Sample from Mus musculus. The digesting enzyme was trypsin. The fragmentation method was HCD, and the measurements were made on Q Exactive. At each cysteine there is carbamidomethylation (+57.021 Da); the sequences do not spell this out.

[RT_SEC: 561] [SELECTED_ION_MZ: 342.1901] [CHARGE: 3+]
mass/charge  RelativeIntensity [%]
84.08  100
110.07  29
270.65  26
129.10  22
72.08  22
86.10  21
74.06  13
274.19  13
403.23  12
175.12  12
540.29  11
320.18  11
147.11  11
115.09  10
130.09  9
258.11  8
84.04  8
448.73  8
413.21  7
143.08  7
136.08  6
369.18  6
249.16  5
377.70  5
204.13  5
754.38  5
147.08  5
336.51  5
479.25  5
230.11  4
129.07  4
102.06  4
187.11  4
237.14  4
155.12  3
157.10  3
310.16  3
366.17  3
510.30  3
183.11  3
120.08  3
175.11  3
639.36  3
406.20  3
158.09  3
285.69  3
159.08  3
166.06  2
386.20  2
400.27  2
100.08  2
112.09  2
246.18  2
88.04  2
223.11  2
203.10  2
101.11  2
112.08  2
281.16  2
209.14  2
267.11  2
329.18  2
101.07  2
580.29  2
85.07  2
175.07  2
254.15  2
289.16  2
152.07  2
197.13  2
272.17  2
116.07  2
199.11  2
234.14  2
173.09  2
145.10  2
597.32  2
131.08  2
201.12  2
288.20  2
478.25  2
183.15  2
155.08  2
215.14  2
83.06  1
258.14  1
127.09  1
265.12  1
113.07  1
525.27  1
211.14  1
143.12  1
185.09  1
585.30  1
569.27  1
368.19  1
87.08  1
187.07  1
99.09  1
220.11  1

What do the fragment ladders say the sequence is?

The precursor is at m/z 342.1901, its charge is 3+, and its neutral mass is 1023.548 Da.

y series from the C-terminal end, starting value H2O + H+ (19.018):
y1 175.12: +156.10 = R
y2 274.19: +99.07 = V
y3 403.23: +129.04 = E
y4 540.29: +137.06 = H
y5 639.36: +99.07 = V
y6 754.38: +115.02 = D
From the last y ion up to MH+: 270.18 = a gap that this step does not resolve

From these steps alone: <gap 270.18>DVHEVR.

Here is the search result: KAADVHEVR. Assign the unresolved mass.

KAA weighs 270.169, for the gap of 270.18.
The whole peptide comes to 1023.546 Da, against 1023.548 measured.

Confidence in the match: firm
Interpreted peaks: 84.08: K-NH3 immonium, 110.07: H immonium, 270.65: y4²⁺, 72.08: V immonium, 274.19: y2, 403.23: y3, 175.12: y1, 540.29: y4, 320.18: y5²⁺, 258.11: internal AAD, 84.04: E-H2O immonium, 448.73: y8²⁺, 413.21: y7²⁺, 369.18: b4-NH3, 377.70: y6²⁺, 754.38: y6, 336.51: prec-NH3³⁺, 102.06: E immonium, 183.11: b2-NH3, 639.36: y5, 158.09: y1-NH3, 386.20: b4, 112.09: R-NH3 immonium, 88.04: D immonium, 101.11: a1, 254.15: b3-NH3, 127.09: b3-H2O²⁺, 185.09: b4-NH3²⁺, 368.19: b4-H2O